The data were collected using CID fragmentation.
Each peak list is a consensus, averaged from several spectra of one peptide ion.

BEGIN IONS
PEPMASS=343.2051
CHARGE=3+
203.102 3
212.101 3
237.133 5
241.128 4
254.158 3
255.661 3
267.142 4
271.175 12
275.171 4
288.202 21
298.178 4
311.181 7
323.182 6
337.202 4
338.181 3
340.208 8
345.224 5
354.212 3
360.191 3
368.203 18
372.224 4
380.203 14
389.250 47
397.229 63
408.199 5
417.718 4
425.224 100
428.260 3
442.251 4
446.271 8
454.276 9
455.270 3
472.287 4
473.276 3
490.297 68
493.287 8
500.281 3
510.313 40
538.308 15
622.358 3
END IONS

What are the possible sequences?
RPGGGITTLR (confident)

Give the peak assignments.
203.102 int(TT)
212.101 int(PGG)
237.133 b2-17
254.158 b2
271.175 y2-17
288.202 y2
311.181 b3
337.202 parent-18^3
340.208 a4
368.203 b4
372.224 y3-17
389.250 y3
397.229 a5
408.199 b5-17
425.224 b5
472.287 y4-18
490.297 y4
510.313 a6
538.308 b6

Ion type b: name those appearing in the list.
b2, b3, b4, b5 and b6.

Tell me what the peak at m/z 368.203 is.
The ion b4 gives the peak at m/z 368.203; it corresponds to the first 4 residues (RPGG), charge 1+.